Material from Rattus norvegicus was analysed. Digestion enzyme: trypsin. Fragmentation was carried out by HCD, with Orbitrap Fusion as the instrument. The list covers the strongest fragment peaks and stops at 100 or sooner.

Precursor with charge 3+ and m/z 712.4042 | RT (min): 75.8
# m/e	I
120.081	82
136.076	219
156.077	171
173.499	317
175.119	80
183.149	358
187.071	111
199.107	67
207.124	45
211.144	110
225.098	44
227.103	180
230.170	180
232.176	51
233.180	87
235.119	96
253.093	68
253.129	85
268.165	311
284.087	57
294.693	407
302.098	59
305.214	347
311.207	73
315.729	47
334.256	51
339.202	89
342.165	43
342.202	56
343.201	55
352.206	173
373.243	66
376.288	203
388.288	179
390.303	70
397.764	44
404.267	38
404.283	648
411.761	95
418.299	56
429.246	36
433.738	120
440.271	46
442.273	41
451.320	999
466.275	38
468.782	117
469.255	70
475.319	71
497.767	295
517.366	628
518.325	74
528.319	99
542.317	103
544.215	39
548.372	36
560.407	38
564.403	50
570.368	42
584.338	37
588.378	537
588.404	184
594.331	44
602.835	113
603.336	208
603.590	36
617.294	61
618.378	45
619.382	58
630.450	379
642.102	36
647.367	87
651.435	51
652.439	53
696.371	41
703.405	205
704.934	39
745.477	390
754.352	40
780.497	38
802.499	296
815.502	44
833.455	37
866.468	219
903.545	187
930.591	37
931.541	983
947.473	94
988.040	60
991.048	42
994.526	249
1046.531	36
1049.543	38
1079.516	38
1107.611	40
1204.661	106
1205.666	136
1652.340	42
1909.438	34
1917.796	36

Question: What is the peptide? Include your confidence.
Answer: (+304.21)-VLLDGEPIGAYDHK(+304.21)
Match confidence: 0.99

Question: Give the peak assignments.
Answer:
136.08  imm Y
183.15  int PI-CO
187.07  int GE
199.11  int EP-CO
211.14  int PI
225.10  int DH-CO
227.10  int EP
253.09  int DH
268.17  int PIG
284.09  int DGE-H2O
294.69  y2 2+
302.10  int DGE
305.21  whole tag
339.20  int PIGA
342.20  int LLD
343.20  y3-H2O 2+
352.21  y3 2+
376.29  a1
404.28  b1
433.74  y4 2+
451.32  y1
469.26  y5 2+
497.77  y6 2+
517.37  b2
570.37  y2-H2O
588.38  y2
602.84  y8 2+
617.29  int PIGAYD
630.45  b3
703.41  y3
745.48  b4
802.50  b5
866.47  y4
903.55  a6
931.54  b6
994.53  y6
1107.61  y7
1204.66  y8
1205.67  y8 13C